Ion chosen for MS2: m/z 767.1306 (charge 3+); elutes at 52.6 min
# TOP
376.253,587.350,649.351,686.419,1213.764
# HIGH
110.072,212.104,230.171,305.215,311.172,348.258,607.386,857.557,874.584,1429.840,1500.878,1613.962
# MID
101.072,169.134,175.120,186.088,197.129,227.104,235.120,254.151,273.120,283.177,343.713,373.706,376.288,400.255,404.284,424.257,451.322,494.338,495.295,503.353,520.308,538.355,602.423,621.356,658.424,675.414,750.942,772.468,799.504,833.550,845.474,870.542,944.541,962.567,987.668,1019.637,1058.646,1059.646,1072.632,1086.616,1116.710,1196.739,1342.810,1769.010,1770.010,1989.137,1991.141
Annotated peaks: y1 = 175.120; y5 = 874.584; y6 = 987.668; y6++ = 494.338; y7 = 1116.710; y8 = 1213.764; y8++ = 607.386; y9 = 1342.810; y10 = 1429.840; y11 = 1500.878; y11++ = 750.942; y12 = 1613.962; y15++ = 962.567; b1 = 376.253; b3 = 587.350; b4 = 686.419; b5 = 799.504; b6 = 870.542; b8 = 1086.616; y5-NH3 = 857.557; y8-NH3 = 1196.739; a1 = 348.258; a4 = 658.424; int PN = 212.104; int EP = 227.104; int PNV = 311.172; int PNVL = 424.257; int PNVLA = 495.295; intact tag = 305.215
Possible sequences: {"[TMTpro]-APNVLASEPEIPK[TMTpro]GIR": "99%"}
Calculated mass: 2298.3557 Da | Error: +6.2 ppm | Explained intensity: 65% | Cleavages seen: 11 of 15 | Observed mass: 2298.370 Da | Order not fixed by the main ion series: P2-N3, P12-I15

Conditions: Taxon: Mus musculus. The study examines how protein solubility changes in mouse liver with age, profiling soluble and insoluble (insolubilome) protein fractions. Liver tissue fractions from mice of different ages were TMT 18-plex labelled, pooled and fractionated, so each run holds all conditions. Conditions of this sample: run type: fraction series; material: liver; fraction: 48. The digest was prepared with trypsin. The measurements used Orbitrap Exploris 480 as the mass spectrometer and HCD for fragmentation.